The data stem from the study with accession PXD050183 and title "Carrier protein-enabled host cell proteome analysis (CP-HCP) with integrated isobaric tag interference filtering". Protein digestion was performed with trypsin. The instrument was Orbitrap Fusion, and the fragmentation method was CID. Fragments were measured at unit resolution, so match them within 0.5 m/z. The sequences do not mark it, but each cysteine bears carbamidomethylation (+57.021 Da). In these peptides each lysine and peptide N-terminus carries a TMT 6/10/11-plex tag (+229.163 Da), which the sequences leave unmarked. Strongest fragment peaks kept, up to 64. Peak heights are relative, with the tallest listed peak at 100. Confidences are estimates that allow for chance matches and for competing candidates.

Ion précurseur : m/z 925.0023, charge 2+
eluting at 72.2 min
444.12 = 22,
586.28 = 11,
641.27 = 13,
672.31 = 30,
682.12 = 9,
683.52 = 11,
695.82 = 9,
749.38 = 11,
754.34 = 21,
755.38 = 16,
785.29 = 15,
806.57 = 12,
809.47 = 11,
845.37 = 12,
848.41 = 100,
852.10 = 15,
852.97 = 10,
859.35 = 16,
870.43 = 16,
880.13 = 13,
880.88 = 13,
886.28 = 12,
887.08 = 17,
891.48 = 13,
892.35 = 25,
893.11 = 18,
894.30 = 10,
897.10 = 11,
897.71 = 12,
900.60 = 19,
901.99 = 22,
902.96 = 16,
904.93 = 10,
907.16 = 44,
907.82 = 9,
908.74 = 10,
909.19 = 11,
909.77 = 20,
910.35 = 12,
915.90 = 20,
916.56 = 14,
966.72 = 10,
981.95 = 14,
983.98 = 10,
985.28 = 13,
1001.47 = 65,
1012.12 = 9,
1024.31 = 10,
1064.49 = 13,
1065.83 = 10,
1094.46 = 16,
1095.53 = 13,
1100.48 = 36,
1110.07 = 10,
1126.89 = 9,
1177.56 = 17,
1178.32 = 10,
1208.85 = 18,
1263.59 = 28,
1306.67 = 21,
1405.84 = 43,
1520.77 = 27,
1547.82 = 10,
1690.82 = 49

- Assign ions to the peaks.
  b2 at 444.12; y5 at 586.28; b4 at 672.31; y6 at 749.38; b5 at 785.29; y7 at 848.41; precursor-H2O 2+ at 915.90; b7 at 1001.47; y9 at 1064.49; b8 at 1100.48; y10 at 1177.56; b9 at 1263.59; y11 at 1306.67; y12 at 1405.84; y13 at 1520.77

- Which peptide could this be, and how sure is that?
  VDVEITDVYPNSLR
Confidence: 99%
Other contenders: none found

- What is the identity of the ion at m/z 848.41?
  The ion observed at m/z 848.41 is y7. It represents the last 7 residues (VYPNSLR), charge 1+.

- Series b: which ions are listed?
  b2, b4, b5, b7, b8 and b9.

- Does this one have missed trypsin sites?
  Zero missed sites.